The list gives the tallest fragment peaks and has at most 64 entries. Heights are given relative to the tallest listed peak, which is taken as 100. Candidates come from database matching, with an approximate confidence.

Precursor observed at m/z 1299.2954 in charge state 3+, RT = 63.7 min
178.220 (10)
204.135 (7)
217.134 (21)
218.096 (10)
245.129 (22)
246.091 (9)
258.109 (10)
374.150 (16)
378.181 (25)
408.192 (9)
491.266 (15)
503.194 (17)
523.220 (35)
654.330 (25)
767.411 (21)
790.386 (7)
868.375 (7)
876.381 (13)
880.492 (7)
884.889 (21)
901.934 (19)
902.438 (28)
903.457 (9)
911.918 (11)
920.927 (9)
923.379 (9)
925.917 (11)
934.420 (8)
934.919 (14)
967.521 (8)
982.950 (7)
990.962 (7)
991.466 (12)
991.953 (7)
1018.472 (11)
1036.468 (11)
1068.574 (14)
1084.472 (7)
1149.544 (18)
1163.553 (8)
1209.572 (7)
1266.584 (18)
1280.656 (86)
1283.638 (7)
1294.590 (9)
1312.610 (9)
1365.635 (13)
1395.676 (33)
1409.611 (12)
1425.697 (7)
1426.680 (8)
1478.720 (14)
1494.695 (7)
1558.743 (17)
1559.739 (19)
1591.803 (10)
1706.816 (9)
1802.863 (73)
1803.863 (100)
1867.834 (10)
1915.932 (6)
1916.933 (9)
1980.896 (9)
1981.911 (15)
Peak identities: 204.135 -> y2 | 217.134 -> int(PF-CO) | 218.096 -> a2 | 245.129 -> int(PF) | 246.091 -> b2 | 258.109 -> int(QE) | 374.150 -> b3 | 378.181 -> y3 | 408.192 -> int(PFY) | 491.266 -> y4 | 503.194 -> b4 | 523.220 -> int(PFYD) | 654.330 -> y5 | 767.411 -> y6 | 876.381 -> b16-NH3^2 | 880.492 -> y7 | 884.889 -> b16^2 | 901.934 -> y15^2 | 902.438 -> y15^2+i | 925.917 -> b17-NH3^2 | 934.420 -> b17^2 | 934.919 -> b17^2+i | 967.521 -> y8 | 990.962 -> b18^2 | 991.466 -> b18^2+i | 1068.574 -> y9 | 1163.553 -> b10 | 1280.656 -> y11 | 1294.590 -> b11 | 1395.676 -> y12 | 1409.611 -> b12 | 1558.743 -> y13 | 1559.739 -> y13+i | 1802.863 -> y15 | 1803.863 -> y15+i | 1867.834 -> b17 | 1915.932 -> y16 | 1916.933 -> y16+i | 1980.896 -> b18 | 1981.911 -> b18+i
Candidates:
  NMQEPIALHEMDTSNGVLLPFYDPDTSIIYLC[Propionamide]GK, 90%
Elemental formula: C173H267N41O55S3; Mass error: +3.2 ppm; Explained intensity: 78%; Bonds covered: 21 of 33; Taxon: Homo sapiens; Precursor neutral mass: 3894.864 Da

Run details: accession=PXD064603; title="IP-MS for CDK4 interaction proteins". Biological source: Homo sapiens. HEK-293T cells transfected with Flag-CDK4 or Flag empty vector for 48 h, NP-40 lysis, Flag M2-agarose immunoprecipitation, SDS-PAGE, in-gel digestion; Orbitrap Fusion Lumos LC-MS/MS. Recorded for this sample: strain: HEK-293T; material: cells; genotype: Flag empty vector; treatment: anti-Flag immunoprecipitation; time: 48 h after transfection; extract: Flag M2-agarose pull-down, SDS-PAGE. The proteins underwent trypsin digestion. Fragment spectra were generated by HCD and measured on Orbitrap Fusion Lumos.